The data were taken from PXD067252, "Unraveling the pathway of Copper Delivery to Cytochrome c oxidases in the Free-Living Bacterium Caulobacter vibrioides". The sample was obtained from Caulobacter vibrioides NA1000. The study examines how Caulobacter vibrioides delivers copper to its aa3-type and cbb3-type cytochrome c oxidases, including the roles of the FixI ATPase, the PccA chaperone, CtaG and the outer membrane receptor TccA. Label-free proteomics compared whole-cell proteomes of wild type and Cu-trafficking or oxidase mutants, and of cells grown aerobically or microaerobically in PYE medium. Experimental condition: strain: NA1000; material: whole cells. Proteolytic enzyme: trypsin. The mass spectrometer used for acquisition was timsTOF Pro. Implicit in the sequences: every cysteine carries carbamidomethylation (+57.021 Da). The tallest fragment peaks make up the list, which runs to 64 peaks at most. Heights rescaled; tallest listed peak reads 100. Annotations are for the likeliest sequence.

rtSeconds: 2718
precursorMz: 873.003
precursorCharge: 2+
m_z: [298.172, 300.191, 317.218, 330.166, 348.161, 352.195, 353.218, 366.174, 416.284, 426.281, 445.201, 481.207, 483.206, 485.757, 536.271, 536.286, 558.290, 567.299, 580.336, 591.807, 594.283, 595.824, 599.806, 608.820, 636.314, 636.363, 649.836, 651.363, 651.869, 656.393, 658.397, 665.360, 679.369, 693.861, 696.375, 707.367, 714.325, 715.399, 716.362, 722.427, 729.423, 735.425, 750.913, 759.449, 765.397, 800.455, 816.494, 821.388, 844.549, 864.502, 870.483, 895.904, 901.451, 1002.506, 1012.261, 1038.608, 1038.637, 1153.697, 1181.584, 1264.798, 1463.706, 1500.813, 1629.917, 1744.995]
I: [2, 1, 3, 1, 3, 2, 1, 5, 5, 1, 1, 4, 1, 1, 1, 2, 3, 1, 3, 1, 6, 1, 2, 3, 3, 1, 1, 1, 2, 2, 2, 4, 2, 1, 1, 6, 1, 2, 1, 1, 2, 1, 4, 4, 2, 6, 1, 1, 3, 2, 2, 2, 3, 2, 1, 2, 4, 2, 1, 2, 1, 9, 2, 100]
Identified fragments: 1744.995 = parent+; 594.283 = b5+; 707.367 = b6+; 366.174 = b3+; 416.284 = y4+; 481.207 = b4+; 665.360 = b12++; 1038.637 = y10+; 608.820 = b11++; 901.451 = b8+; 348.161 = b3-H2O+; 317.218 = y3+; 844.549 = y8+; 558.290 = b10++; 1002.506 = b9+; 864.502 = parent-NH3++; 599.806 = b11-H2O++; 1264.798 = y12+; 352.195 = internal HTL; 300.191 = y3-NH3+
Best match: DLHDLLGHTLTLVAVK, probability 0.99
Modified residues: none; Molecular formula: C79H133N21O23; Intensity explained: 65%; Bond coverage: 10 of 15; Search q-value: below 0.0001; From protein: Two-component sensor histidine kinase (CCNA_01207, A0A0H3C5Y9); Location: 209-224; Precursor neutral mass: 1743.991 Da; Order not shown by the fragments: D1-H3, G7-H8, A14-K16